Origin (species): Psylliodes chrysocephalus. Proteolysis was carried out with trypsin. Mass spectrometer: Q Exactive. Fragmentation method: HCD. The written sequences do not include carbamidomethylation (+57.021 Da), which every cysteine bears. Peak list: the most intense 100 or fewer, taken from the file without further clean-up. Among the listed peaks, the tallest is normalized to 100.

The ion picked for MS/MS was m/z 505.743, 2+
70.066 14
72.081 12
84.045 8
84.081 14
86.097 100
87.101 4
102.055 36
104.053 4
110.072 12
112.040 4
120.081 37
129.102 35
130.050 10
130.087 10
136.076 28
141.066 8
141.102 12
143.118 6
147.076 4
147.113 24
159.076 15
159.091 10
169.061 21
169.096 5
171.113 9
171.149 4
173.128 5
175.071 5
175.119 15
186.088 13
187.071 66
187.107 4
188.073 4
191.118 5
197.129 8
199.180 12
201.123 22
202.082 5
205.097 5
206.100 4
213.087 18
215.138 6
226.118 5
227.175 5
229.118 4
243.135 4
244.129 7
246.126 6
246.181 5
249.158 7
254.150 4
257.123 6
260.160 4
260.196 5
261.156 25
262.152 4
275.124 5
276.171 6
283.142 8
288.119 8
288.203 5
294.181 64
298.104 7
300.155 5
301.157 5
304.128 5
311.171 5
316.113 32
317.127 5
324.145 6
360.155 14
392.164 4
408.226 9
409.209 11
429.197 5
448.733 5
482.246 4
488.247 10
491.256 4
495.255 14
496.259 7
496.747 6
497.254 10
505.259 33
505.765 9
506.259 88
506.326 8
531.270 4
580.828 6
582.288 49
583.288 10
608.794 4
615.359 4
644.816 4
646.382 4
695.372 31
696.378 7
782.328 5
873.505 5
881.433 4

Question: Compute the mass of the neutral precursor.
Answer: 1009.471 Da, i.e. (m/z − 1.00728) × 2.

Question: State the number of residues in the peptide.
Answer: The peptide is 9 residues long.

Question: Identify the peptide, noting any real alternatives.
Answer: [+42.0106]-SGEISSFNK
Assignment confidence: secure

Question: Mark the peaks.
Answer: 147.11 y1 | 261.16 y2 | 408.23 y3 | 495.26 y4 | 582.29 y5 | 695.37 y6 | 881.43 y8 | 130.05 b1 | 187.07 b2 | 316.11 b3 | 429.20 b4 | 129.10 y1-H2O | 130.09 y1-NH3 | 244.13 y2-NH3 | 169.06 b2-H2O | 298.10 b3-H2O | 102.06 a1 | 159.08 a2 | 288.12 a3 | 147.08 internal SS-CO | 173.13 internal IS-CO | 175.07 internal SS | 201.12 internal IS | 215.14 internal EI-CO | 243.14 internal EI | 300.16 internal GEI | 84.05 E-H2O immonium | 84.08 K-NH3 immonium | 86.10 L/I immonium | 120.08 F immonium | 87.10 L/I immonium+i | 188.07 b2+i | 496.26 y4+i | 583.29 y5+i | 696.38 y6+i